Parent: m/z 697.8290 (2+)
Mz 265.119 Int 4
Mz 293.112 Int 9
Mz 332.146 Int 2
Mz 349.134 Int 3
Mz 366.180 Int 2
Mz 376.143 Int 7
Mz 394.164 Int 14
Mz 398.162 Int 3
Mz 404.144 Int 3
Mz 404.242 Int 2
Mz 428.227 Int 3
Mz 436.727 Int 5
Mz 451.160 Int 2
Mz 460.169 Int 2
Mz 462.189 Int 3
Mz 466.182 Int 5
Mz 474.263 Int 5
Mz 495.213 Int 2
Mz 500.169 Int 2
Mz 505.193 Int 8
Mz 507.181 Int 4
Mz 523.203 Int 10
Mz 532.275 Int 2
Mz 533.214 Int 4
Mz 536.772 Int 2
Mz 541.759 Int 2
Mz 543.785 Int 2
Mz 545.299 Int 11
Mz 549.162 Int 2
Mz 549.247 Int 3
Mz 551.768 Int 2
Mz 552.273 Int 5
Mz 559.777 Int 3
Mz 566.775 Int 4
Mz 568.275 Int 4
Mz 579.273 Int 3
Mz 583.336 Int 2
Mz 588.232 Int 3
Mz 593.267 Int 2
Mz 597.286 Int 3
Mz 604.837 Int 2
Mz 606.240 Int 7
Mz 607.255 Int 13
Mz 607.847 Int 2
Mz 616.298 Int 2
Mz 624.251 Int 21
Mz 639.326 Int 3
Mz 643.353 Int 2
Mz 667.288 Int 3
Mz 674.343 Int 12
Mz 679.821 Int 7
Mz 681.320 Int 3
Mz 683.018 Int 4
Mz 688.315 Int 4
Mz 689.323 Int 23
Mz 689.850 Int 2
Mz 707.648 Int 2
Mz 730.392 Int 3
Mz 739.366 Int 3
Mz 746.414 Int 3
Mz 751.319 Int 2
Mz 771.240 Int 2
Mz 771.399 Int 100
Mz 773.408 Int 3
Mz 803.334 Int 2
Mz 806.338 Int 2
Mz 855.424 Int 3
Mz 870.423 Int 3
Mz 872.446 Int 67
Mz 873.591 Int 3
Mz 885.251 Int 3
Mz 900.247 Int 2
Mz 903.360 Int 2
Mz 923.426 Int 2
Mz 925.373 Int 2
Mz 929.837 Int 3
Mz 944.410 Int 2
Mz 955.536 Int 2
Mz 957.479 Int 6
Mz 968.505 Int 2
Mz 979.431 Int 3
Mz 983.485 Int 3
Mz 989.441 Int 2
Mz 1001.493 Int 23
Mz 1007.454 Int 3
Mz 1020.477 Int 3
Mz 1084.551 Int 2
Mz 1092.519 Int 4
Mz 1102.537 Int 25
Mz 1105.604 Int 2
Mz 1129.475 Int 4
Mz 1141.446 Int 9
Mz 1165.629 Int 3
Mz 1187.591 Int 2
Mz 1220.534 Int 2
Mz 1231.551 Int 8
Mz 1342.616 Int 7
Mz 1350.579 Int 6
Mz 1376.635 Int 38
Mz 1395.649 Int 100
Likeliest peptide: YETETPEAAVER
Est. probability: 99%
Modified residues: none | Matched intensity: 50% | Cleavages seen: 9 of 11 | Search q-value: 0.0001
Fragment matches:
771.399  y7
872.446  y8
1102.537  y10
689.323  precursor-NH3^2
1001.493  y9
624.251  b5
394.164  b3
674.343  y6
545.299  y5
523.203  b4
293.112  b2
505.193  b4-H2O
606.240  b5-H2O
376.143  b3-H2O
474.263  y4
436.727  y8^2
265.119  a2
597.286  int. PEAAVE
855.424  y8-NH3
983.485  y9-H2O
551.768  y10^2
332.146  int. TET
903.360  b8-H2O
616.298  y11^2
1220.534  b11

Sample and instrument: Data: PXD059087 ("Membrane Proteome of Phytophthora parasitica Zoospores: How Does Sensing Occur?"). organism=Phytophthora nicotianae. Conditions of this sample: material: zoospore flagella membrane fraction; time: zoospore stage; medium: V8 liquid medium, then 2% water agar for 7 days, zoospores released in water; extract: membrane-enriched (Mem-PER), SDS-PAGE gel band in-gel tryptic digest. The proteins were cleaved with trypsin. Mass spectrometer used: timsTOF Pro.